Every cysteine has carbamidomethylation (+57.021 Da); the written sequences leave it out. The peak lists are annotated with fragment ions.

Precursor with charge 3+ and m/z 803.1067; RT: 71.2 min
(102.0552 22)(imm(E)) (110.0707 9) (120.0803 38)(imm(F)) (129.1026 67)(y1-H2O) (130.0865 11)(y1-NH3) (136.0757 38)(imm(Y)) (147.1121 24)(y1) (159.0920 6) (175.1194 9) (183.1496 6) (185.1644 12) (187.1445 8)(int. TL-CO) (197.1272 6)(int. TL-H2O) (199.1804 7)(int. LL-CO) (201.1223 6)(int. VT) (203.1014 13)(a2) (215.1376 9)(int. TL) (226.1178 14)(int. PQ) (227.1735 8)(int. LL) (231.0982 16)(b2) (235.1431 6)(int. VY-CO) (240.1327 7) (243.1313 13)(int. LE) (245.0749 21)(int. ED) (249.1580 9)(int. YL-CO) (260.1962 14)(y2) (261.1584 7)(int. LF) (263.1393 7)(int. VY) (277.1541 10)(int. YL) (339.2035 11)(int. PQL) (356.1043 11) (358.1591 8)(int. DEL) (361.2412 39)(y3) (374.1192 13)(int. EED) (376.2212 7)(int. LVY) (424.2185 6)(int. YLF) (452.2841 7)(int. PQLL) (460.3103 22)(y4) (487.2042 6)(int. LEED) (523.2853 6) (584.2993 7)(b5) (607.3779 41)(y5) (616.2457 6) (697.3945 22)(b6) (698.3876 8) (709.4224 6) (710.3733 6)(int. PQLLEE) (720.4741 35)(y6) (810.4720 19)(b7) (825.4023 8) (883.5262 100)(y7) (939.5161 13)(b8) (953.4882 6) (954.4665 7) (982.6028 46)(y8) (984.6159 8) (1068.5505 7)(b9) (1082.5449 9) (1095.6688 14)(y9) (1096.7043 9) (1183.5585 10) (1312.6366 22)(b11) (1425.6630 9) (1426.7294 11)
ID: TEKPQLLEEDELVYLFVTLK
Confidence: confident
Calculated mass: 2406.2934 Da | Matched intensity: 84% | Cleavages seen: 15 of 19 | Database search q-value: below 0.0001 | Precursor neutral mass: 2406.298 Da | Order taken from the database: T1-E2, K3-Q5, D10-E11

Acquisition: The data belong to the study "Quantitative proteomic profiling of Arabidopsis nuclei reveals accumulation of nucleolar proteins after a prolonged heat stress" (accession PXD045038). Sample species: Arabidopsis thaliana. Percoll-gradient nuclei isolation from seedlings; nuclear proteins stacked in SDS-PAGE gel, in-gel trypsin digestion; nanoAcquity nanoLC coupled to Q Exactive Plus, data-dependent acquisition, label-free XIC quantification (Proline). Conditions of this sample: strain: Col-0; material: seedling nuclei; time: 15-day-old seedlings; medium: MS medium with 1% sucrose; extract: nuclear protein extract. The sample was digested using trypsin. The spectra were recorded on Q Exactive Plus.